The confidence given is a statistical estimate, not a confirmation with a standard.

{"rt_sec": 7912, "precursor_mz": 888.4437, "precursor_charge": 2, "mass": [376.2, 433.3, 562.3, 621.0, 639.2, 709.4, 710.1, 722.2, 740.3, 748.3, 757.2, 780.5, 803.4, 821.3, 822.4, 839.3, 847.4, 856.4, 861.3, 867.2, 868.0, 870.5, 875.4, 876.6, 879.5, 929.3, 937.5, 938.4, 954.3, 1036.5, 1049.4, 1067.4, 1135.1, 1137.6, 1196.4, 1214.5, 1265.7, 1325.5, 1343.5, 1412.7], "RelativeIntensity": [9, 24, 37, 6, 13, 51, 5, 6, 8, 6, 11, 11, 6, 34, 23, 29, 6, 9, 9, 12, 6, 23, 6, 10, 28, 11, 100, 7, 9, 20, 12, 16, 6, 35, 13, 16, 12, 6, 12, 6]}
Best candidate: TDM(ox)FQTVDLFEGK(tmt) [0.99]
Modified residues: oxidation on M3 and a TMT 6/10/11-plex tag on K13
Chemical formula: C76[13C]4H123N16[15N]O26S
Theoretical neutral mass: 1774.8650 Da
Precursor error: +4.4 ppm
Intensity explained: 75%
Cleavages seen: 11 of 12
Protein match: Transgelin (TAGLN, Q01995)
Location: 109-121
Species: Homo sapiens
Measured neutral mass: 1774.873 Da
Marked peaks:
376.2,y1
433.3,y2
562.3,y3
709.4,y4
937.5,y6
1036.5,y7
1137.6,y8
1265.7,y9
1412.7,y10
780.5,y11 2+
639.2,b5
740.3,b6
839.3,b7
954.3,b8
1067.4,b9
1214.5,b10
1343.5,b11
722.2,b6-H2O
821.3,b7-H2O
1049.4,b9-H2O
1325.5,b11-H2O
879.5,precursor-H2O 2+
938.4,y6 13C

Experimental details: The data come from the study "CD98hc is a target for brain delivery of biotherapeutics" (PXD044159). The sample was obtained from Homo sapiens. Protease for the digest: trypsin. Recorded with CID fragmentation (instrument: Orbitrap Fusion). The fragment scans are low resolution (about ±0.5 m/z).